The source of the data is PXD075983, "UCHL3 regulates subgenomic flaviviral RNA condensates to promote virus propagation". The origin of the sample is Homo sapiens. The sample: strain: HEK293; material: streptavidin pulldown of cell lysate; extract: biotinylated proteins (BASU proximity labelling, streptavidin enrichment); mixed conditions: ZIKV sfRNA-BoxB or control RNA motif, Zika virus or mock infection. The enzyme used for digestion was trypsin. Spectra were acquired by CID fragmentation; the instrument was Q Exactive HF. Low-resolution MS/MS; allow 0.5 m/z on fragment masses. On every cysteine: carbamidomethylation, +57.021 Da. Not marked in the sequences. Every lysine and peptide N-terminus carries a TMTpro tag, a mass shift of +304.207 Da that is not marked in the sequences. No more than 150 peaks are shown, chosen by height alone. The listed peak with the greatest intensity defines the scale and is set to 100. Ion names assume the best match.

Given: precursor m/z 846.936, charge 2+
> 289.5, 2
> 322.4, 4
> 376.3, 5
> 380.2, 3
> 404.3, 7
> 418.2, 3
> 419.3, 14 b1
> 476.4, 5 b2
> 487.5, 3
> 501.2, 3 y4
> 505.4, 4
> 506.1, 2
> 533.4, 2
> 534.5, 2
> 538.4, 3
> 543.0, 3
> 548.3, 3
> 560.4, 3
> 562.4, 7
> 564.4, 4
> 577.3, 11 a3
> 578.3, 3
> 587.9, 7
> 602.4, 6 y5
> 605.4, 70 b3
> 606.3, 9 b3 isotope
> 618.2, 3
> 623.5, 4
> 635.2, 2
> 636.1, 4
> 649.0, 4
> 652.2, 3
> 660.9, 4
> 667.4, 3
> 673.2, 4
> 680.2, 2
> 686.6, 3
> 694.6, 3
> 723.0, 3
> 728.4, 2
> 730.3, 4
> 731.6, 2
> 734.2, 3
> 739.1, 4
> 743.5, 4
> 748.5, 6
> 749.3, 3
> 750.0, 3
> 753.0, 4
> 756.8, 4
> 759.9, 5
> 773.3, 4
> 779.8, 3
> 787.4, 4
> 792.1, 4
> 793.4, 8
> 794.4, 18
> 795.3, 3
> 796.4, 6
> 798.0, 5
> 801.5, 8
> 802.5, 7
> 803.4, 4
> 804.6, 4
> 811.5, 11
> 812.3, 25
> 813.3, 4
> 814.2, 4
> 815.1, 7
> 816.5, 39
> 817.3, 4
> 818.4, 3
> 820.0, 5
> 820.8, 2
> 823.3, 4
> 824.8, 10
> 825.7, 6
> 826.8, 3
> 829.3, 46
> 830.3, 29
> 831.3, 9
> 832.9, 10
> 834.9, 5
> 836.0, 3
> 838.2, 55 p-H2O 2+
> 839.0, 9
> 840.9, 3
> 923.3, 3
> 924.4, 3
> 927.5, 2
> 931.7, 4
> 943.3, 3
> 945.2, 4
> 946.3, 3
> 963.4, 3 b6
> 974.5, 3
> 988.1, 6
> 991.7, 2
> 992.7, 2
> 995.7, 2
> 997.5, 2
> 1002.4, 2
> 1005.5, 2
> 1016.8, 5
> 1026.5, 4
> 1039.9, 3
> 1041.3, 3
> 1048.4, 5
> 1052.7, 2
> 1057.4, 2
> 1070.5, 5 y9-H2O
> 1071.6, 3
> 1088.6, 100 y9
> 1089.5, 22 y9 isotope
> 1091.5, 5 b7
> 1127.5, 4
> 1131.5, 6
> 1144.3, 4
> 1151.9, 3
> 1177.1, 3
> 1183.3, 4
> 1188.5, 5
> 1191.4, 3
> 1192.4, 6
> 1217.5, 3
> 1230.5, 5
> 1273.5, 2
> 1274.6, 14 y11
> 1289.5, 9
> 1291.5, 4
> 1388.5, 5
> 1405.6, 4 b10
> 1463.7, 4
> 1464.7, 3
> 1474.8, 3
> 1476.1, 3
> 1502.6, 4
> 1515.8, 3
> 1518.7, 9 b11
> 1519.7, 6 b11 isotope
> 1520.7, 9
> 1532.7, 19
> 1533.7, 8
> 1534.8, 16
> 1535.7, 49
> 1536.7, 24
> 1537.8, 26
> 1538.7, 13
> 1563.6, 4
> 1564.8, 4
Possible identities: {"NGEPCTQTVNLR": "firm, 99%"}
Modifications: only the fixed ones; Chemical formula: C63[13C]7H118N20[15N]2O24S; Matched intensity: 30%; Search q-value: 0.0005; Protein's organism: Homo sapiens; Order not shown by the fragments: P4-T6, V9-N10